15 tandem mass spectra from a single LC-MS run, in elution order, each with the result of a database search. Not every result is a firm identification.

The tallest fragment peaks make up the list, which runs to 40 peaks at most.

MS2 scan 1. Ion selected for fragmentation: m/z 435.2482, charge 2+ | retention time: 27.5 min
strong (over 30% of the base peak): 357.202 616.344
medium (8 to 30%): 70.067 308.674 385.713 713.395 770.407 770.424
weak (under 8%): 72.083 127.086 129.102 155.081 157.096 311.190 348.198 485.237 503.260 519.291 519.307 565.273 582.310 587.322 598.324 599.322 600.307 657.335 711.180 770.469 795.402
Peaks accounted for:
mz,ion
616.344,y6
357.202,y7++
770.424,y8
70.067,P immonium
385.713,y8++
713.395,y7
308.674,y6++
519.291,y5
72.083,V immonium
127.086,internal GP-CO
155.081,internal GP
157.096,b2
599.322,y6-NH3
129.102,a2
348.198,y7-H2O++
Putative peptide: VGPPGRSSL
ID confidence: very likely

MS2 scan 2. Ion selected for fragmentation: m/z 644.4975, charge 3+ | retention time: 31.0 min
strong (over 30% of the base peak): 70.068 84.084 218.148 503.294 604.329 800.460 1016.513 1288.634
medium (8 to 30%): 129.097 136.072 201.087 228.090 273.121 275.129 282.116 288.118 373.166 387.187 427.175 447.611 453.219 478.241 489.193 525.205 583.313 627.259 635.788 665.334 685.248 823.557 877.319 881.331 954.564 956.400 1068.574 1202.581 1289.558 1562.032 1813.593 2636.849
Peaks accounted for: none
Putative peptide: no peptide assigned

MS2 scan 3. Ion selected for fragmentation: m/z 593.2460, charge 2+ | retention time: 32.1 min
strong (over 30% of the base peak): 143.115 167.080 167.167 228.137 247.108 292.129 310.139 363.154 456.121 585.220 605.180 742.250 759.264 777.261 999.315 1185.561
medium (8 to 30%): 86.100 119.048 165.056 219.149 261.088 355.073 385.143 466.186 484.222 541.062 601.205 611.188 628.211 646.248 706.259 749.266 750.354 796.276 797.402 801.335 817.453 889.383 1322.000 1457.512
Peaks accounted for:
mz,ion
777.261,b7
292.129,y2-H2O
310.139,y2
759.264,b7-H2O
605.180,b5
261.088,b2
Putative peptide: MENDDTAVQY
ID confidence: very likely

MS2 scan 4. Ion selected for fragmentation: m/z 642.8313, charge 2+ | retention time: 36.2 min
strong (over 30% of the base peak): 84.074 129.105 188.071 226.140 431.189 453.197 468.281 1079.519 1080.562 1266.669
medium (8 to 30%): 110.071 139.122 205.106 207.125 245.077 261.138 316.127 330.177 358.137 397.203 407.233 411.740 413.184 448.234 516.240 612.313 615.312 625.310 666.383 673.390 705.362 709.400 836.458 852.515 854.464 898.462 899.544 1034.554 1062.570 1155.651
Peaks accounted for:
mz,ion
1080.562,b9
431.189,y3
898.462,y7
316.127,y2-H2O
836.458,b7-H2O
854.464,b7
413.184,y3-H2O
Putative peptide: EEKPKELPEW
ID confidence: likely

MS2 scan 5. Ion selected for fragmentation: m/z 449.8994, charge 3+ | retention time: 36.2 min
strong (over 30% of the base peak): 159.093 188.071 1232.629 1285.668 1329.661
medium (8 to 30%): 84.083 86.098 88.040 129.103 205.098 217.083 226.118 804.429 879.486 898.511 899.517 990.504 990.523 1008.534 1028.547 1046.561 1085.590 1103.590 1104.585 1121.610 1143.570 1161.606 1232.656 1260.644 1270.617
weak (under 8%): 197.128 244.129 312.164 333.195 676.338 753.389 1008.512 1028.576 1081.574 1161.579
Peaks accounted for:
mz,ion
159.093,W immonium
1143.570,b9
88.040,D immonium
86.098,L/I immonium
205.098,y1
333.195,y2
Putative peptide: KELWPVM[Oxidation]DKW
ID confidence: long shot

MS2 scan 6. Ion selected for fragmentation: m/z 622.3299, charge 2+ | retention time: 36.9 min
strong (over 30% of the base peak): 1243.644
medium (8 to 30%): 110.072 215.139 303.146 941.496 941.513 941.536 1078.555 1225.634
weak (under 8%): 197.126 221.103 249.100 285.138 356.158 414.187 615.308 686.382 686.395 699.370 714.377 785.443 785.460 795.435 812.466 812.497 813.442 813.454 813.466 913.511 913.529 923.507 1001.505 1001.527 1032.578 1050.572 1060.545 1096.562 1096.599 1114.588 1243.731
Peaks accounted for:
mz,ion
1243.644,p
941.513,b8
110.072,H immonium
303.146,y2
1078.555,b9
215.139,a2
1001.527,y8
1096.599,y9-H2O
813.442,b7
1050.572,a9
913.511,a8
785.443,y6
923.507,b8-H2O
714.377,b6
615.308,b5
795.435,b7-H2O
686.382,a6
1114.588,y9
1060.545,b9-H2O
Putative peptide: EISERVVQHF
ID confidence: near certain

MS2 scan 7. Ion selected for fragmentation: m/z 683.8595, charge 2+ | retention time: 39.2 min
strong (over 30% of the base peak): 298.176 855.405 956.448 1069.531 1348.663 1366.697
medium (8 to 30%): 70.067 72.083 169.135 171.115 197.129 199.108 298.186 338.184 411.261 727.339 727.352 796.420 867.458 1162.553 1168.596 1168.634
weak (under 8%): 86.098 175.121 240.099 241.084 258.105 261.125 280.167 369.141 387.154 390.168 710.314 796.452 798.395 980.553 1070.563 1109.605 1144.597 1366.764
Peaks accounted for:
mz,ion
1366.697,p
867.458,y7
796.420,y6
1144.597,b10-H2O
241.084,b2-NH3
387.154,b3
369.141,b3-H2O
980.553,y8
240.099,b2-H2O
1109.605,y9
258.105,b2
86.098,L/I immonium
Putative peptide: QEELAGLQRHW
ID confidence: very likely

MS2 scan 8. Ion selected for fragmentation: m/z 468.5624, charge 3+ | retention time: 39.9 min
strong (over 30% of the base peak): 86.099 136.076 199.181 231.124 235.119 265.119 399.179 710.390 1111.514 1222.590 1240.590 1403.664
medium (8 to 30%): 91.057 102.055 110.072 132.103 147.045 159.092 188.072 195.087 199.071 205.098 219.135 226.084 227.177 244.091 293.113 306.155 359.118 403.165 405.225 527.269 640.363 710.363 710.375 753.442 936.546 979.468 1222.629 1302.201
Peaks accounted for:
mz,ion
136.076,Y immonium
1403.664,p
86.099,L/I immonium
1240.590,y10
199.181,internal LI-CO
399.179,y3
1222.590,y10-H2O
265.119,a2
527.269,y4
753.442,y6
226.084,internal EN-H2O
159.092,W immonium
244.091,internal EN
640.363,y5
110.072,H immonium
293.113,b2
227.177,internal LI
102.055,E immonium
205.098,y1
359.118,internal NED
195.087,internal HG
Putative peptide: YENEDLIKHGW
ID confidence: near certain

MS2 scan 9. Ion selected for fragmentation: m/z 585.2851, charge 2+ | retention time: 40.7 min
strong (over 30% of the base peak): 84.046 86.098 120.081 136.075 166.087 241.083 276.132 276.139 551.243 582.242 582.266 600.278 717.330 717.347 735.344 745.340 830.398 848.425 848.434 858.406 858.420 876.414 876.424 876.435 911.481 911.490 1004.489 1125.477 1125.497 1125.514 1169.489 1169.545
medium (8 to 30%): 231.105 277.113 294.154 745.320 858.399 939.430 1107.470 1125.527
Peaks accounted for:
mz,ion
582.266,b5-H2O
876.424,b7
86.098,L/I immonium
911.481,y7
600.278,b5
1004.489,b8
84.046,E-H2O immonium
120.081,F immonium
166.087,y1
858.406,b7-H2O
136.075,Y immonium
241.083,b2-H2O
848.434,a7
745.340,b6-H2O
Putative peptide: EEGQRYIQF
ID confidence: near certain

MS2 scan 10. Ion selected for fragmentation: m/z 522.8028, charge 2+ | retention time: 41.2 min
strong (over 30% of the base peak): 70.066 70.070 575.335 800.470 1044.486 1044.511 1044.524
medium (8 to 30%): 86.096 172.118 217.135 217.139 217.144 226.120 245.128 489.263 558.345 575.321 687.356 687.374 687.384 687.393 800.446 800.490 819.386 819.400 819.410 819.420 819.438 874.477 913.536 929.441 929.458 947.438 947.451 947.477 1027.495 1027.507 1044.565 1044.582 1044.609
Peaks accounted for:
mz,ion
800.470,y7
558.345,y5
245.128,b2
217.135,a2
1044.582,p
913.536,y8
86.096,L/I immonium
687.374,y6
Putative peptide: MLIEQARAL
ID confidence: likely

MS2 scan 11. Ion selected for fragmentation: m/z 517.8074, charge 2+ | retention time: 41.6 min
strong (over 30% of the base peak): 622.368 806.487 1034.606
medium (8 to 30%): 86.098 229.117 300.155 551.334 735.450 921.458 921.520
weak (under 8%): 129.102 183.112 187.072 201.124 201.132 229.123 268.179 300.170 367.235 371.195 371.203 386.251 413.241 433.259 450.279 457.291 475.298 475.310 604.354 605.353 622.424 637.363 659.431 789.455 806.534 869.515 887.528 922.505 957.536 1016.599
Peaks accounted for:
mz,ion
622.368,y5
806.487,y7
921.520,y8
735.450,y6
300.155,b3
551.334,y4
86.098,L/I immonium
229.117,b2
201.124,a2
869.515,b8
187.072,internal DA
413.241,b4
457.291,internal ATKR
433.259,y3-NH3
604.354,y5-H2O
386.251,internal TKR
371.195,internal DAIA
789.455,y7-NH3
450.279,y3
Putative peptide: IDAIATKRF
ID confidence: near certain

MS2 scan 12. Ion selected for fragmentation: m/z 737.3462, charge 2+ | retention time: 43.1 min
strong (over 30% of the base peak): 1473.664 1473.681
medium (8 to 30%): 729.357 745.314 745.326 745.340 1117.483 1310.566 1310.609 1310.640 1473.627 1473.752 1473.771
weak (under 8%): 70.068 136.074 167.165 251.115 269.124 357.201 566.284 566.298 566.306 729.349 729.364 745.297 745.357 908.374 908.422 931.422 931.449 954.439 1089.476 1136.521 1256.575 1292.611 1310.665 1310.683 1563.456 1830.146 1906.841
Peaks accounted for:
mz,ion
1473.681,p
745.326,b6
1117.483,y8
729.357,y5
1136.521,b9
931.422,y7
1292.611,b10
908.374,b7
1256.575,y9-NH3
136.074,Y immonium
566.298,y4
Putative peptide: AERWSDYVERY
ID confidence: near certain

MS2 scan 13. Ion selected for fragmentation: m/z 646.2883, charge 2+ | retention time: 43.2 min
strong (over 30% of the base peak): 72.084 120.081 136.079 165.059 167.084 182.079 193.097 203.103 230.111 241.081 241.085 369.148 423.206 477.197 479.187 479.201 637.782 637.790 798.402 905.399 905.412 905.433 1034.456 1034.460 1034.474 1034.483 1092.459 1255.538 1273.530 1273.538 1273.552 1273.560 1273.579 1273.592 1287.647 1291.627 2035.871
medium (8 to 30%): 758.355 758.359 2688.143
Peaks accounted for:
mz,ion
637.782,p-NH3++
120.081,F immonium
905.412,y7
182.079,y1
1034.456,y8
230.111,a2
241.081,b2-NH3
1092.459,b9-H2O
758.355,y6
Putative peptide: QEEFDRFTGY
ID confidence: very likely

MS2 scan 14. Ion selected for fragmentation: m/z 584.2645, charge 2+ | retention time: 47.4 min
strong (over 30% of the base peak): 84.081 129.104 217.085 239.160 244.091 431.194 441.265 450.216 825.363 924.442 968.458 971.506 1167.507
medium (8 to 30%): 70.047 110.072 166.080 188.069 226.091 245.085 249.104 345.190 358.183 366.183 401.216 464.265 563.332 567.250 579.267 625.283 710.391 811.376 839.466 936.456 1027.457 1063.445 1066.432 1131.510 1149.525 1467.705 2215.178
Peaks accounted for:
mz,ion
244.091,b2
825.363,y6
450.216,y3
924.442,y7
110.072,H immonium
579.267,y4
Putative peptide: NEVM[Oxidation]VEHFF
ID confidence: near certain

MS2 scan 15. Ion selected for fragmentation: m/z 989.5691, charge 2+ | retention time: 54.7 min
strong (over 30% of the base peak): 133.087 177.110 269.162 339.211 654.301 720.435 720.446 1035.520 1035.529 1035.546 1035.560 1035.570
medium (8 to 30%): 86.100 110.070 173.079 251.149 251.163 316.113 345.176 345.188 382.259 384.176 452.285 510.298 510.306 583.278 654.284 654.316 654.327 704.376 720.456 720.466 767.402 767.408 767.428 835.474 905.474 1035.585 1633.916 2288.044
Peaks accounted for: none
Putative peptide: no confident match

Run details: The specimen is from Homo sapiens. The study asks whether the peptide-editing chaperone tapasin focuses the MHC class I peptide repertoire toward high-affinity ligands. MHC class I peptides were eluted from 721.220 cells engineered to express tapasin and one of three closely related allomorphs: HLA-B*44:02 (tapasin dependent), HLA-B*44:05 (tapasin independent) or HLA-B*44:05 W147A (tapasin dependent). The peptides of each line were fractionated into pools and analysed by mass spectrometry. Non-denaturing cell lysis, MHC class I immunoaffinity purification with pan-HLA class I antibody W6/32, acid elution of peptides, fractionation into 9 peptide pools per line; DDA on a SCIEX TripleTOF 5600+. Conditions of this sample: strain: LCL 721.220; material: B-lymphoblast cell line; genotype: HLA-B*44:02 with tapasin; extract: MHC class I immunoaffinity purified peptides, acid eluted; fraction: 7. Sample preparation did not include digestion with a protease. Measurements were performed with TripleTOF 5600 as the instrument.